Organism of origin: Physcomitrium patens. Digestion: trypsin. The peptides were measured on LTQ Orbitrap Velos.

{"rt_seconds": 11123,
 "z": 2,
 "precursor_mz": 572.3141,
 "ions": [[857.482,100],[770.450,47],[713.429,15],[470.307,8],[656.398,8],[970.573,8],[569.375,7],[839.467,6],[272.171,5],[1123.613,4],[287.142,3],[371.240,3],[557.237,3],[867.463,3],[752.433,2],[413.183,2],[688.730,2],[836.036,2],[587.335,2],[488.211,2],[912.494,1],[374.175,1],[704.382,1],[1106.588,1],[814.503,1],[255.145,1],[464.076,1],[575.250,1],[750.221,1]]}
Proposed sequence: [+42.0106]-MISGGSVVVPR (0.99)
Modifications: acetylation on the N-terminus
Chemical formula: C49H86N14O15S
Matched intensity: 89%
Bond coverage: 9 of 10
Protein match: UBC core domain-containing protein (LOC112278186, A9U430)
Residues: 1-11
Organism: Physcomitrium patens
Neutral mass: 1142.614 Da
Order not shown by the fragments: P10-R11
Assigned peaks:
857.48 y9
770.45 y8
713.43 y7
470.31 y4
970.57 y10
569.38 y5
839.47 y9-18
272.17 y2
287.14 b2
371.24 y3
557.24 b6-18
752.43 y8-18
413.18 b4-18
488.21 b5
374.18 b3
255.15 y2-17
575.25 b6